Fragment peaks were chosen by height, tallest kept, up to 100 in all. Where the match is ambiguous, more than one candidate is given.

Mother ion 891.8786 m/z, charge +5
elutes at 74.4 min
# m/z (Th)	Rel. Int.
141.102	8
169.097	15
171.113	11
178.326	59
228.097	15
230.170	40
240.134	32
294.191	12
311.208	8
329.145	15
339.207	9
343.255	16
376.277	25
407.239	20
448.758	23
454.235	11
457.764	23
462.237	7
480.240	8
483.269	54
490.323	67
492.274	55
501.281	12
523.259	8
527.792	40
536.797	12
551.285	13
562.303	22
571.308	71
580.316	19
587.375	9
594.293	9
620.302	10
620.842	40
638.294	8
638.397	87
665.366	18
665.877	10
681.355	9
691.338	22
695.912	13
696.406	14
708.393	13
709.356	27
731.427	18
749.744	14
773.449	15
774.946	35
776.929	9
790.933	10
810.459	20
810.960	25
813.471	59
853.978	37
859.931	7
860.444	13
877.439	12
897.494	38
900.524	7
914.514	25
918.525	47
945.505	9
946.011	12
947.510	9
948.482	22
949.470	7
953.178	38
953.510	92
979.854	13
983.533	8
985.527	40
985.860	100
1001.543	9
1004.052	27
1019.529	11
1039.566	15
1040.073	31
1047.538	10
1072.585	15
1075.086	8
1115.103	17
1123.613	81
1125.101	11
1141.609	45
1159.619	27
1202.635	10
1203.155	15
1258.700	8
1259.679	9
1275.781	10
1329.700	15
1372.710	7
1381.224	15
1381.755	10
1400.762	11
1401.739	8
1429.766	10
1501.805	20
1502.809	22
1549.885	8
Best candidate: [+229.1629]-IFPPETSASVAATPPPSTASAPAAVNSSASADK[+229.1629]PLSNMK[+229.1629]
Assignment confidence: almost certain, 99%
Mods: a TMT 6/10/11-plex tag on the N-terminus, a TMT 6/10/11-plex tag on K33 and a TMT 6/10/11-plex tag on K39 | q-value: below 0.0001 | Protein: Poly [ADP-ribose] polymerase 1 (PARP1, P09874) | Protein positions: 356-394 | Measured neutral mass: 4454.357 Da | Order taken from the database: P4-E5, P15-A19, S20-A21, V25-N26, P34-L35, S36-M38
Fragment annotation: 985.86 = y(26)(3+) isotope, 953.51 = y(25)(3+) isotope, 638.40 = y(7)(2+), 1123.61 = y(18)(2+), 490.32 = b(2), 813.47 = b(5), 918.53 = y(6), 1141.61 = b(9)-H2O, 230.17 = whole tag, 985.53 = y(26)(3+), 897.49 = y(13)(2+), 953.18 = y(25)(3+), 853.98 = y(12)(2+), 774.95 = y(10)(2+), 240.13 = internal-APA, 1040.07 = y(16)(2+) isotope, 1004.05 = y(15)(2+), 1159.62 = b(9), 810.96 = y(11)(2+) isotope, 914.51 = b(6), 376.28 = y(1), 1502.81 = b(13) isotope, 1501.81 = b(13), 810.46 = y(11)(2+), 731.43 = y(9)(2+), 1115.10 = y(18)-NH3(2+), 343.26 = b(1), 1072.59 = b(8), 1039.57 = y(16)(2+), 169.10 = internal-AP, 551.29 = internal-PPPSTA, 708.39 = y(4), 695.91 = y(8)(2+), 946.01 = y(14)-NH3(2+), 1400.76 = b(12), 171.11 = internal-VA, 1202.64 = y(20)(2+), 1275.78 = y(7), 945.51 = y(14)-H2O(2+), 1001.54 = b(7), 587.38 = b(3), 983.53 = b(7)-H2O, 1258.70 = b(10), 141.10 = internal-AP-CO, 1075.09 = y(17)(2+), 900.52 = y(6)-H2O

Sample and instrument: Sampled organism(s): Homo sapiens. enzyme=trypsin. Acquired on Orbitrap Fusion Lumos with HCD.